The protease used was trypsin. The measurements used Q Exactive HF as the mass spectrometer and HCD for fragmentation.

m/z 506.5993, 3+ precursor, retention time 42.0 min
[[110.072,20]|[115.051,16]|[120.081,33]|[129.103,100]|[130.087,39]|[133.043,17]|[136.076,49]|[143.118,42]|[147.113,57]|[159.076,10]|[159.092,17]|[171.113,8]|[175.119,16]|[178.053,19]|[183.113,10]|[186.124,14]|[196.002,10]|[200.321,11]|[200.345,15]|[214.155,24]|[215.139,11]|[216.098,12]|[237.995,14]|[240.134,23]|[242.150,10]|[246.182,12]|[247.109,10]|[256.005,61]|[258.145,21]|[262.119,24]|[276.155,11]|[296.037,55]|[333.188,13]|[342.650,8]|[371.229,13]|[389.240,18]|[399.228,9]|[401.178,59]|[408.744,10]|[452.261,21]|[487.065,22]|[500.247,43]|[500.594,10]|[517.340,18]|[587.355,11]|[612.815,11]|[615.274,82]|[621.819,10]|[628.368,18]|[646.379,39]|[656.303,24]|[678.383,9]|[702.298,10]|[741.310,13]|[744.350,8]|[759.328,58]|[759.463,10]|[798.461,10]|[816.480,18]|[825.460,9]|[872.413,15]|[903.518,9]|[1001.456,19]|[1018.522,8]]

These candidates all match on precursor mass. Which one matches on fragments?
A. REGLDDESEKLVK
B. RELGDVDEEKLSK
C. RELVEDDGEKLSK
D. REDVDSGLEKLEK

Choice D, REDVDSGLEKLEK. Number of matched b and y ions: 2 for A, 2 for B, 2 for C and 17 for D.

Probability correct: 0.99
Ions assigned:
129.103,y1-H2O
130.087,y1-NH3
143.118,internal GL-CO
147.113,y1
171.113,internal GL
258.145,y2-H2O
276.155,y2
342.650,b6-H2O²⁺
371.229,y3-H2O
389.240,y3
401.178,b3
408.744,y7²⁺
452.261,y8²⁺
500.247,b4
500.594,parent-H2O³⁺
517.340,y4
612.815,b11-H2O²⁺
615.274,b5
621.819,b11²⁺
628.368,y5-H2O
646.379,y5
741.310,b7-H2O
759.328,b7
759.463,y6
816.480,y7
872.413,b8
903.518,y8
1001.456,b9